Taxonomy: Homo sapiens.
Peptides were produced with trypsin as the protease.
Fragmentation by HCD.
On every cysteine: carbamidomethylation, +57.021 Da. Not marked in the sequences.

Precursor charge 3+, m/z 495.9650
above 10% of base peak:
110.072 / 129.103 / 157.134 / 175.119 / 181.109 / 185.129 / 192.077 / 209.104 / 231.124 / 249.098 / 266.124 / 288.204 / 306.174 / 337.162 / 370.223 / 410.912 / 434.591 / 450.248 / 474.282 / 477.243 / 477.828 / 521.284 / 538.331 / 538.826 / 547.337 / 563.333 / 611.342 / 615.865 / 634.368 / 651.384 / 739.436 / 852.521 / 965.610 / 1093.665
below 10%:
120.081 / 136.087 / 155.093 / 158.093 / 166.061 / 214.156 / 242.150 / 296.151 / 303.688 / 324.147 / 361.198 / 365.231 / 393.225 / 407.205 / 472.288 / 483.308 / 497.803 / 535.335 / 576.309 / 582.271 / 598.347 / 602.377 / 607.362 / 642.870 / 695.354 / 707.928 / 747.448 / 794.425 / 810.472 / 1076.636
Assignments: 175.119 -> y(1), 288.204 -> y(2), 474.282 -> y(3), 611.342 -> y(4), 306.174 -> y(4)²⁺, 739.436 -> y(5), 370.223 -> y(5)²⁺, 852.521 -> y(6), 965.610 -> y(7), 483.308 -> y(7)²⁺, 1093.665 -> y(8), 547.337 -> y(8)²⁺, 615.865 -> y(9)²⁺, 410.912 -> y(9)³⁺, 651.384 -> y(10)²⁺, 434.591 -> y(10)³⁺, 707.928 -> y(11)²⁺, 472.288 -> y(11)³⁺, 185.129 -> b(2), 393.225 -> b(4), 521.284 -> b(5), 634.368 -> b(6), 747.448 -> b(7), 158.093 -> y(1)-NH3, 1076.636 -> y(8)-NH3, 538.826 -> y(8)-NH3²⁺, 642.870 -> y(10)-NH3²⁺, 497.803 -> b(9)-H2O²⁺, 157.134 -> a(2), 365.231 -> a(4), 181.109 -> int(AH-CO), 209.104 -> int(AH), 214.156 -> int(QL-CO), 242.150 -> int(QL), 266.124 -> int(HQ), 296.151 -> int(HW-CO), 324.147 -> int(HW), 337.162 -> int(AHQ), 450.248 -> int(IAHQ), 110.072 -> immonium H
Putative peptide: AIAHQLIKHWIR
Estimated probability: 99%
Elemental formula: C70H112N22O14
Calculated mass: 1484.8728 Da
Error: +0.2 ppm
Bonds covered: 11 of 11
Source protein: NAD-capped RNA hydrolase NUDT12 (NUDT12, Q9BQG2)
Observed mass: 1484.873 Da